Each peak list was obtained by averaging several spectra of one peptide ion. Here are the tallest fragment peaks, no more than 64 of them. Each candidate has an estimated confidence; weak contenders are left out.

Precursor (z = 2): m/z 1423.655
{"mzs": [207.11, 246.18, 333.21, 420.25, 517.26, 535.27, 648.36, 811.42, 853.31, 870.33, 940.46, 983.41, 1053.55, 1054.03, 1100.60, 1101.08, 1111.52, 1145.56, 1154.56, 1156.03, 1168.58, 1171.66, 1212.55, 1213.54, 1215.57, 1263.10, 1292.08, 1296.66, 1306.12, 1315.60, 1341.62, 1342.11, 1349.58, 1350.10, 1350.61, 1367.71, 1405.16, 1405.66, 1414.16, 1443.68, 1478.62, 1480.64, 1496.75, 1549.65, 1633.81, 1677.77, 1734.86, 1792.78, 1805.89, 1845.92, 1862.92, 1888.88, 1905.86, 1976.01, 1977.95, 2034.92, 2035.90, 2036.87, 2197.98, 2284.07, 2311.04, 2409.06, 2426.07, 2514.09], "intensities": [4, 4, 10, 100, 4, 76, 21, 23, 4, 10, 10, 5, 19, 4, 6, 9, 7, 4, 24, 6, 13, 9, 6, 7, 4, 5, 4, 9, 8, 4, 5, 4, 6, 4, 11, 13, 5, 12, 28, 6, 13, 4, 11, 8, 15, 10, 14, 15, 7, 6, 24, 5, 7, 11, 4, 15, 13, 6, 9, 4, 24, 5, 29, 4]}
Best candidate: AYSTDSN[Deamidated]MLGATHEAKDLEYLN[Deamidated]SSVK
Certainty: firm, 99%
Modifications: deamidation on N7 and deamidation on N22; Chemical formula: C121H188N30O47S; Cleavages seen: 18 of 25; Order not fixed by the main ion series: A1-N7, V25-K26
Assignments: 207.11 a2 | 246.18 y2 | 333.21 y3 | 420.25 y4 | 517.26 y5-H2O | 535.27 y5 | 648.36 y6 | 811.42 y7 | 853.31 b8-H2O | 940.46 y8 | 1053.55 y9 | 1054.03 y19++ | 1168.58 y10 | 1296.66 y11 | 1367.71 y12 | 1496.75 y13 | 1633.81 y14 | 1734.86 y15 | 1805.89 y16 | 1862.92 y17 | 1976.01 y18 | 2035.90 b19 | 2036.87 b19 13C | 2409.06 b22-H2O | 2514.09 b23

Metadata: Organism(s): Escherichia coli. Fragmentation type: HCD.